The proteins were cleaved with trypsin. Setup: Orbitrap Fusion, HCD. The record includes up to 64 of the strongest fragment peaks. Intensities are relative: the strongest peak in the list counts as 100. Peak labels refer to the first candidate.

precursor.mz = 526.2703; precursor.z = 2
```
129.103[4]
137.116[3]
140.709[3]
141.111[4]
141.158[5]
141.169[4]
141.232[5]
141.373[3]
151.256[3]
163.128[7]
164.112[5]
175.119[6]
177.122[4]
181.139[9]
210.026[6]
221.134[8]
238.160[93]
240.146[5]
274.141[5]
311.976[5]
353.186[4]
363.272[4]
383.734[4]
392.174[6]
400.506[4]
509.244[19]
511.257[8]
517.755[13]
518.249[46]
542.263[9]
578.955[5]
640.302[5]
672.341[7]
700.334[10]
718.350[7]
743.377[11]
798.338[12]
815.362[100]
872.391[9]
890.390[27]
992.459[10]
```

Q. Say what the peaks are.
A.
ion	m/z
y1 +R(+6.02)	181.14
y2 +G	238.16
b4	542.26
b6 +SA	700.33
y1-H2O	163.13
y1-NH3	164.11
y2-NH3	221.13
y8-NH3	872.39
a6	672.34
prec-NH3++	517.76

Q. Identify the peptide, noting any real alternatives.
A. R(+6.02)SYESANGR(+6.02), 0.99

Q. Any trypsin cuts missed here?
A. No site was missed.

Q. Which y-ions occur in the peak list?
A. y1 and y2.

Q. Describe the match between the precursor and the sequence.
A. The theoretical value, m/z 526.2695, yields a relative error of +1.4 ppm.